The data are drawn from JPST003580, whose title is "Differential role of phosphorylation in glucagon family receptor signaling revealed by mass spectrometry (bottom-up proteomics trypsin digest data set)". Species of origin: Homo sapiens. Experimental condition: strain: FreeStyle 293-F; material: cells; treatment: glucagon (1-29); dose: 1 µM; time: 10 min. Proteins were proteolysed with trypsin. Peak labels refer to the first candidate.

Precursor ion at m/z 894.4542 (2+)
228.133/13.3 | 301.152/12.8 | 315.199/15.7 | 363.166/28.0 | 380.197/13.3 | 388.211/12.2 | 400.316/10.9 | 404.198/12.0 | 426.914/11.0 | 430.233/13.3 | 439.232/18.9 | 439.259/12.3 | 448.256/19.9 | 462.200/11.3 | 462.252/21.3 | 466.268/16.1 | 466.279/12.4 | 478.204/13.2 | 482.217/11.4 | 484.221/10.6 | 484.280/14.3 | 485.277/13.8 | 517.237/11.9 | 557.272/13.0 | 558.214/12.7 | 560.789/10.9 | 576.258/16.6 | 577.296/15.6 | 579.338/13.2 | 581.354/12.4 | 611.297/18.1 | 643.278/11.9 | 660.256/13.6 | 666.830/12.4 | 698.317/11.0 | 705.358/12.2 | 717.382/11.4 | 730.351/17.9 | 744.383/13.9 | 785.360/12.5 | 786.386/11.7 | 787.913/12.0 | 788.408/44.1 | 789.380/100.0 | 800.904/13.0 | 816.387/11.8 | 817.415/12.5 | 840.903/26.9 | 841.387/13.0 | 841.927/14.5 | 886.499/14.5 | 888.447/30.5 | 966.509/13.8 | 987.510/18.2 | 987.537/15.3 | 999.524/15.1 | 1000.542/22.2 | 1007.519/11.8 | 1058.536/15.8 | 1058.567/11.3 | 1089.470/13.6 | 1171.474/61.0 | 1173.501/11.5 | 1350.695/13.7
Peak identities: {"315.20": "y3 +PAK", "430.23": "y4 +D", "577.30": "y5 +F", "789.38": "y7 +PD", "888.45": "y8 +V", "987.51": "y9 +V", "1058.57": "y10 +A", "439.23": "b4", "730.35": "b6 +YQ", "999.52": "b9 +AVV", "666.83": "y12-NH3^2+", "363.17": "int(YQA)", "517.24": "int(PQYQ)"}
Likeliest peptide: [Carbamidomethyl]-VGPQYQAVVPDFDPAK
Match confidence: leaning
Precursor neutral mass: 1786.894 Da